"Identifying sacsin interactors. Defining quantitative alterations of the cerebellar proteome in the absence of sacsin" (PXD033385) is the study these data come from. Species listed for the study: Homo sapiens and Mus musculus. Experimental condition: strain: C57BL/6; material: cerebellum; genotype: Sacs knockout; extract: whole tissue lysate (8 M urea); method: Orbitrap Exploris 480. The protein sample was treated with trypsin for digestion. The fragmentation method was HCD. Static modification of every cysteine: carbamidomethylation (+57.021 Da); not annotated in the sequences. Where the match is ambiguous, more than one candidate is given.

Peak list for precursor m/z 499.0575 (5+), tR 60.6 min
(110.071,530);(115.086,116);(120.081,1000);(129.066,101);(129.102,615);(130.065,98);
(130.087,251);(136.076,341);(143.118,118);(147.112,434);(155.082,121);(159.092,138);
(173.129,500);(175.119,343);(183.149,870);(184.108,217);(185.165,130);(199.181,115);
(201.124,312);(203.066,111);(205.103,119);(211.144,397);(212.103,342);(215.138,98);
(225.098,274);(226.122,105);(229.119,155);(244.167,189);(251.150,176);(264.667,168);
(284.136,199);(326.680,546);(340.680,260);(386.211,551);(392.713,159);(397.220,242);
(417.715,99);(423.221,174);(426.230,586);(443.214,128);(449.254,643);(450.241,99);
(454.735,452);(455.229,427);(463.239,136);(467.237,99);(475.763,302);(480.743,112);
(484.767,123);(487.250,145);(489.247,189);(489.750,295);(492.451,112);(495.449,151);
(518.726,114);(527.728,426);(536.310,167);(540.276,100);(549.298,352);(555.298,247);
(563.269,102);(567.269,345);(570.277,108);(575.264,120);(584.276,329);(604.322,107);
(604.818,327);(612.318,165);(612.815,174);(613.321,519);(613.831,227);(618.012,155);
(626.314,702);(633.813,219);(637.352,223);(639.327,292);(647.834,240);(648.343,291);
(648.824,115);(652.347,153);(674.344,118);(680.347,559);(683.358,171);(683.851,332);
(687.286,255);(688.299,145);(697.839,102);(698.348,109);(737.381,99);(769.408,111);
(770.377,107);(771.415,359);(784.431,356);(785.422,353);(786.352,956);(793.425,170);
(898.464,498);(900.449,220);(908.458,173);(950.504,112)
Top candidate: SHTGEEAARDIVQFVPFREFR (90%)
Chemical formula: C111H167N33O33
Error: +4.3 ppm
Intensity explained: 24%
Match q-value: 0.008
Stretches of unproven order: S1-H2, T3-D10, P16-R18, E19-F20
Identified fragments: 175.119 -> y1, 226.122 -> y3++, 426.230 -> y6++, 950.504 -> y7, 475.763 -> y7++, 549.298 -> y8++, 613.321 -> y9++, 225.098 -> b2, 527.728 -> b10++, 584.276 -> b11++, 633.813 -> b12++, 697.839 -> b13++, 737.381 -> y5-NH3, 417.715 -> y6-NH3++, 604.322 -> y9-H2O++, 604.818 -> y9-NH3++, 518.726 -> b10-H2O++, 575.264 -> b11-H2O++, 495.449 -> parent-H2O^5, 110.071 -> H immonium, 120.081 -> F immonium